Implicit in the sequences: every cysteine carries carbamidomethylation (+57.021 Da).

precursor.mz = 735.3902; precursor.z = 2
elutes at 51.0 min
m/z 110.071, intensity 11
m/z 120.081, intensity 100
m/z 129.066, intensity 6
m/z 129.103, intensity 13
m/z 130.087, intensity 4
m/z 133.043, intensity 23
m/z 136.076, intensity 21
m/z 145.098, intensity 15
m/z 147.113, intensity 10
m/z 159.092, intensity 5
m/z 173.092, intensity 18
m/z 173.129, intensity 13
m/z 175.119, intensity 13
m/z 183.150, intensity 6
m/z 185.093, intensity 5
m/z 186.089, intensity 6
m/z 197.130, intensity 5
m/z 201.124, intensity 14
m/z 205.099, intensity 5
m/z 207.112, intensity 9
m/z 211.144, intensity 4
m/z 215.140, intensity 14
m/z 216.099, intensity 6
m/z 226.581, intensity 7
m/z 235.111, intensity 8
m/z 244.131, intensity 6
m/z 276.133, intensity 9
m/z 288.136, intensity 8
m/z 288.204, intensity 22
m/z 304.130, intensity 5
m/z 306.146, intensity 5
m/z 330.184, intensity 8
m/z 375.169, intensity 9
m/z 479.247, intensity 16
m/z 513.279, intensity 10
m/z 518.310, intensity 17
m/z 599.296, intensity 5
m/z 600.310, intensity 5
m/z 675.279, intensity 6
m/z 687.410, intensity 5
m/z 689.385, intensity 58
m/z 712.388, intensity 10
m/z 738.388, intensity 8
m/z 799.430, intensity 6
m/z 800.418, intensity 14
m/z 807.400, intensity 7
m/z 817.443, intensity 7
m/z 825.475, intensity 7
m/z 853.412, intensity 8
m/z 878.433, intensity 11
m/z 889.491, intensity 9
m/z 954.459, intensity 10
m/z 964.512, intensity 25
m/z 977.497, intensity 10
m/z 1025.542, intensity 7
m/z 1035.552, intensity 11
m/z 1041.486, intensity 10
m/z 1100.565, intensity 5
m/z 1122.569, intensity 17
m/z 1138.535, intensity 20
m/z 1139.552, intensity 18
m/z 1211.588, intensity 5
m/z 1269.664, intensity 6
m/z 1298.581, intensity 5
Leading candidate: LSFSAFQPISGSTK (prob. 99%)
Mods: none | Mass error: +6.6 ppm | Neutral mass: 1468.766 Da
Identified fragments: {"immonium F": 120.081, "y1-H2O": 129.103, "y1-NH3": 130.087, "y1": 147.113, "a2": 173.129, "int(PI-CO)": 183.150, "b2": 201.124, "int(PI)": 211.144, "int(FQ)": 276.133, "int(FSA-H2O)": 288.136, "int(FSA)": 306.146, "b3-H2O": 330.184, "y5": 479.247, "y7": 689.385, "y8-H2O": 799.430, "y8-NH3": 800.418, "y8": 817.443, "y9": 964.512, "y10": 1035.552}

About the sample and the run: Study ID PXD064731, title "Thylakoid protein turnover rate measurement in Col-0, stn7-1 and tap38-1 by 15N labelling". The sample material stems from Arabidopsis thaliana. Experimental condition: strain: Col-0; genotype: wild type; treatment: 15N metabolic labelling. Digestion enzyme: trypsin. Acquisition: HCD on Orbitrap Exploris 240.